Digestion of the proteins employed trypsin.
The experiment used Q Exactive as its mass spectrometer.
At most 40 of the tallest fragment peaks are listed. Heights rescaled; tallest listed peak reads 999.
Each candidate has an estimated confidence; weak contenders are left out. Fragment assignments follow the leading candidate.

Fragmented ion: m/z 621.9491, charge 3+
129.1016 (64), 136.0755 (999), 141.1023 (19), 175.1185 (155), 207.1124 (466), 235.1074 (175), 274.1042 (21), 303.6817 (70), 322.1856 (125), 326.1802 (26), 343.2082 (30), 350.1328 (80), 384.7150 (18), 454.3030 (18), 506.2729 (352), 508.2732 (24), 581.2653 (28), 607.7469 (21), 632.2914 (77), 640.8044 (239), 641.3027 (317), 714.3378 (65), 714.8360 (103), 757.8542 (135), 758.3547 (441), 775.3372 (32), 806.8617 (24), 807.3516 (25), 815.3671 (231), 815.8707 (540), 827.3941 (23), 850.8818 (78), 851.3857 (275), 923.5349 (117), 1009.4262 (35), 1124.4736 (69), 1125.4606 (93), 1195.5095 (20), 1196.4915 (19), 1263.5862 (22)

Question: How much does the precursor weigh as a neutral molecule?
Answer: Multiplying (m/z − 1.00728) by 3 gives a neutral mass of 1862.825 Da.

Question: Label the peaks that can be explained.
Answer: 175.1185 [y1 +R] | 343.2082 [y3 +PA] | 506.2729 [y4 +Y] | 640.8044 [y11 2+] | 714.3378 [y12 2+ +F] | 757.8542 [y13 2+ +S] | 815.3671 [y14 2+ +D] | 850.8818 [y15 2+ +A] | 235.1074 [b2 +YA] | 350.1328 [b3 +D] | 326.1802 [y3-NH3] | 632.2914 [y11-NH3 2+] | 806.8617 [y14-NH3 2+] | 207.1124 [a2] | 274.1042 [int. ADS] | 136.0755 [Imm-Y] | 641.3027 [y11 2+ M+1] | 714.8360 [y12 2+ M+1]

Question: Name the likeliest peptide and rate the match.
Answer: YADSFPAGYRDDYPAR, 0.99

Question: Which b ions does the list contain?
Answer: b2 and b3.

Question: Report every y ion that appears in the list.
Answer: y1, y3, y4, y11, y12, y13, y14 and y15.